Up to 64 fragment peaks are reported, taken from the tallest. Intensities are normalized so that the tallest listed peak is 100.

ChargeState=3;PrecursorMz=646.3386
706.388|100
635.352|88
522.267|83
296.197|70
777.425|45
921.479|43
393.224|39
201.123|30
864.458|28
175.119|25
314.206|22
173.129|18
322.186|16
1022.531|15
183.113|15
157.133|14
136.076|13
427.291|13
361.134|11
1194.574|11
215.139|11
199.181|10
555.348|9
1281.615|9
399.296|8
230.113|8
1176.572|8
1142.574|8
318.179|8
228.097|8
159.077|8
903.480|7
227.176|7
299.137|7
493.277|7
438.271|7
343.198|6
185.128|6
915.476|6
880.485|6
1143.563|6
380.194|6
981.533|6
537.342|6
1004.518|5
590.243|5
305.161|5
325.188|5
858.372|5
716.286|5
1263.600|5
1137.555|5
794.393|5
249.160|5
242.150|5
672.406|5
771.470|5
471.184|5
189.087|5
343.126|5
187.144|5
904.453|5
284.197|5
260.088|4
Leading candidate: VTILGATSGDTGSAAIEAFR
Estimated probability: 99%
Monoisotopic mass: 1935.9902 Da; Mass error: +2.0 ppm; Explained intensity: 88%; Backbone bonds with an ion: 17 of 19; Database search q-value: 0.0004; Organism: Paracoccus denitrificans
Peak annotations: y1 = 175.119, y2 = 322.186, y3 = 393.224, y4 = 522.267, y5 = 635.352, y5^2 = 318.179, y6 = 706.388, y7 = 777.425, y8 = 864.458, y9 = 921.479, y10 = 1022.531, y11 = 1137.555, y12 = 1194.574, y13 = 1281.615, b2 = 201.123, b3 = 314.206, b4 = 427.291, b6 = 555.348, b10 = 915.476, y2-NH3 = 305.161, y9-NH3 = 904.453, y10-H2O = 1004.518, y12-H2O = 1176.572, y13-H2O = 1263.600, b2-H2O = 183.113, b3-H2O = 296.197, b6-H2O = 537.342, b13-H2O = 1142.574, a2 = 173.129, a4 = 399.296, internal-AI-CO = 157.133, internal-TG = 159.077, internal-AI = 185.128, internal-TI-CO = 187.144, internal-TS = 189.087, internal-IL-CO = 199.181, internal-TI = 215.139, internal-IL = 227.176, internal-GAT = 230.113, internal-LGA = 242.150, internal-SGD = 260.088, internal-ILG = 284.197, internal-LGAT = 343.198, internal-TSGD = 361.134

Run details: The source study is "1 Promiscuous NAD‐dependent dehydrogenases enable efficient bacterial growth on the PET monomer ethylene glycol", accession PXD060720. organism=Paracoccus denitrificans SD1. The sample: material: cells. The digestion used trypsin. The measurements used Orbitrap Exploris 480 as the mass spectrometer and HCD for fragmentation.